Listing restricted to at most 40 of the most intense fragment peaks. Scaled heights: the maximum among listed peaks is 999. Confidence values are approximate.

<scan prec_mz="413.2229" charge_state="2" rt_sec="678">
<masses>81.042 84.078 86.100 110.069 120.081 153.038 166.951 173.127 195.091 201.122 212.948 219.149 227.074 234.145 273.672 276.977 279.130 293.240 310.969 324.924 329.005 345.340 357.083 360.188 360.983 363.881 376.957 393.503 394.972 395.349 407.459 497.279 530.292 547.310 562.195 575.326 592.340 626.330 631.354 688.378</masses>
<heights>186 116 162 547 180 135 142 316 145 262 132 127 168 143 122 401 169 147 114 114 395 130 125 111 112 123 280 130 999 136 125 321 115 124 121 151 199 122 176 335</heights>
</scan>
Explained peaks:
279.130: y2+
631.354: y5+
688.378: y6+
195.091: b2+
547.310: b5+
530.292: b5-NH3+
110.069: Imm-H
Possible peptides:
- HGPVRPY [probable]
Modified residues: none
Molecular formula: C38H56N12O9
Error: +2.3 ppm
Share of listed intensity explained: 20%
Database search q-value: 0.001
Observed mass: 824.431 Da
Termini: one end was not made by the enzyme
Stretches of unproven order: P3-R5, P6-Y7

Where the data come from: The analysed material came from Morus alba. Sample details: material: suspension culture cells; extract: total protein, phenol extraction, tryptic digest. Digest: trypsin. Measured on 6550 iFunnel Q-TOF LC/MS (CID).